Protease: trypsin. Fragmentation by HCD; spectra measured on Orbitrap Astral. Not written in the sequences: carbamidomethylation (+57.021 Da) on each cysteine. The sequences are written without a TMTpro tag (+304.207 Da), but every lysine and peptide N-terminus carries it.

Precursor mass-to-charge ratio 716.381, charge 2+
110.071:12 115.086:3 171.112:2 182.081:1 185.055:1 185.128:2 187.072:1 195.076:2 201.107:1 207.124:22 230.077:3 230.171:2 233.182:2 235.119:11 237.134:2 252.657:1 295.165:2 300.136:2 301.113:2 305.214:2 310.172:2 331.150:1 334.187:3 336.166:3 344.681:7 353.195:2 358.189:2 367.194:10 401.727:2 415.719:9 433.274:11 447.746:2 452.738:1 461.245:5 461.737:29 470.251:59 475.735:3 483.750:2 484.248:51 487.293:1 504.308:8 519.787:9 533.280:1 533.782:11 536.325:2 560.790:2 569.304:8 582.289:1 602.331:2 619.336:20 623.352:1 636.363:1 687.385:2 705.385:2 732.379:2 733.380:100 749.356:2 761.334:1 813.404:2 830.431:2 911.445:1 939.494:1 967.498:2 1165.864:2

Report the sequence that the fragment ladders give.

Taking the precursor at m/z 716.381 with its charge of 2+, we get a neutral mass of 1430.747 Da.

y fragments, read from the C-terminus, starting with one water and one proton (19.018):
y1 182.081: +163.063 = Y
y2 295.165: +113.084 = L/I
y? 602.331: +307.166 = unidentified residues
The last y ion falls 829.42 short of MH+, which corresponds to unidentified residues

b ions, from the N-terminus, starting at a proton (1.007):
b1 433.274: +432.267 = Q with the terminal +304.21
b2 504.308: +71.034 = A
b3 619.336: +115.028 = D
b4 733.380: +114.044 = N
b5 830.431: +97.051 = P
b6 967.498: +137.067 = H

Between the cleavages of b 967.498 and y 295.165, by the precursor mass: 170.10 = a mass that would fit A + V, or G + L/I

That gives QADNPH<170.10>LY; these steps do not settle the rest. L is written for L/I.

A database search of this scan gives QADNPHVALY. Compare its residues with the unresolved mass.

VA accounts for the 170.10 gap (calc. 170.106).
The whole peptide comes to 1430.748 Da, against 1430.747 measured.

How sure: confident
Peak identities: [(110.071, "immonium H"), (171.112, "int(VA)"), (182.081, "y1"), (185.128, "int(AL)"), (187.072, "int(AD)"), (207.124, "int(PH-CO)"), (230.077, "int(DN)"), (235.119, "int(PH)"), (237.134, "int(HV)"), (295.165, "y2"), (301.113, "int(ADN)"), (305.214, "tag ion"), (334.187, "int(PHV)"), (433.274, "b1"), (475.735, "b6-NH3 2+"), (484.248, "b6 2+"), (504.308, "b2"), (533.782, "b7 2+"), (560.790, "b8-NH3 2+"), (569.304, "b8 2+"), (602.331, "y5"), (619.336, "b3"), (705.385, "a4"), (733.380, "b4"), (813.404, "b5-NH3"), (830.431, "b5"), (939.494, "a6"), (967.498, "b6")]